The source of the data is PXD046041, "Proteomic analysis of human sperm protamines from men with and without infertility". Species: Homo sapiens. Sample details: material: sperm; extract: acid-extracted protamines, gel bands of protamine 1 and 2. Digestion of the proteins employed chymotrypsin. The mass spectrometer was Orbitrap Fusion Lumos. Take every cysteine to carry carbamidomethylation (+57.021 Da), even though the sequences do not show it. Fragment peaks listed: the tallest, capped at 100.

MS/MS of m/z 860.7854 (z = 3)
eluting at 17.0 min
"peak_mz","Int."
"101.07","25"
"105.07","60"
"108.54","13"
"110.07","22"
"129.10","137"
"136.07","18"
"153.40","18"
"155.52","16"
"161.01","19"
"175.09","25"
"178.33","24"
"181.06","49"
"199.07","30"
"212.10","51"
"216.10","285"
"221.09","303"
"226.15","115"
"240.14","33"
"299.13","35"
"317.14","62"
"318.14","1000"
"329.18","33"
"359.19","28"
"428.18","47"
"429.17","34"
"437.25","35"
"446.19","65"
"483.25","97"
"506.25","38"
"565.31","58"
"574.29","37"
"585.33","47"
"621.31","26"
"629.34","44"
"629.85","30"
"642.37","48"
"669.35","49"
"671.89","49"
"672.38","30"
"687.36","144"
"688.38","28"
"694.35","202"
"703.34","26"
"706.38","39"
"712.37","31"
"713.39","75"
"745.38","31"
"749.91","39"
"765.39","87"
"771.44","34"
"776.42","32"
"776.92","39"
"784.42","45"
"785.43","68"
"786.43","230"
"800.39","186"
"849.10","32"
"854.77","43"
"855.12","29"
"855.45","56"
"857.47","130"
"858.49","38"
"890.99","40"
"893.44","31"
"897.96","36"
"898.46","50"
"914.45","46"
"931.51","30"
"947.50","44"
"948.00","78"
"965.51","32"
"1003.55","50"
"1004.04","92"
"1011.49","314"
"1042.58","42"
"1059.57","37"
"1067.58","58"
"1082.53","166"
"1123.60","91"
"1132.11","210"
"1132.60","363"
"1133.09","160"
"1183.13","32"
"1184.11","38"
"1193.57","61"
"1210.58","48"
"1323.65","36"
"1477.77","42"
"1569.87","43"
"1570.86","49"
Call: SQTEKLVAGKSQIQAPNPKQEPW(+15.99) - 90%
Mods: oxidation on W23
Elemental formula: C113H182N32O37
Bonds covered: 19 of 22
From protein: Semenogelin-1 (SEMG1, P04279)
Protein's organism: Homo sapiens
Stretches of unproven order: S1-Q2, G9-K10, P16-N17
Peak labels: 101.07 (imm Q), 199.07 (b2-NH3), 212.10 (int. PN), 216.10 (b2), 221.09 (y1), 226.15 (int. PK), 299.13 (b3-H2O), 317.14 (b3), 318.14 (y2), 329.18 (int. SQI), 359.19 (int. TEK), 428.18 (b4-H2O), 429.17 (y3-H2O), 437.25 (int. PNPK), 446.19 (b4), 483.25 (int. PKQE), 506.25 (y8++), 565.31 (b11++), 574.29 (b5), 629.34 (b12++), 669.35 (b6-H2O), 687.36 (b6), 694.35 (int. PNPKQE), 703.34 (y5), 749.91 (b14++), 776.42 (b15-H2O++), 776.92 (b15-NH3++), 785.43 (b15++), 786.43 (b7), 800.39 (y6), 854.77 (prec-H2O+++), 855.12 (prec-NH3+++), 855.45 (prec-NH3+++ 13C), 857.47 (b8), 890.99 (b17++), 897.96 (y16++), 898.46 (y16++ 13C), 947.50 (y17++), 948.00 (y17++ 13C), 1003.55 (b19++), 1004.04 (y18++), 1011.49 (y8), 1042.58 (b10), 1059.57 (y19-NH3++), 1067.58 (b20++), 1082.53 (y9), 1123.60 (b21-NH3++), 1132.11 (b21++), 1132.60 (y20++), 1183.13 (y21++), 1193.57 (y10-NH3), 1210.58 (y10), 1323.65 (y11), 1569.87 (b15), 1570.86 (b15 13C)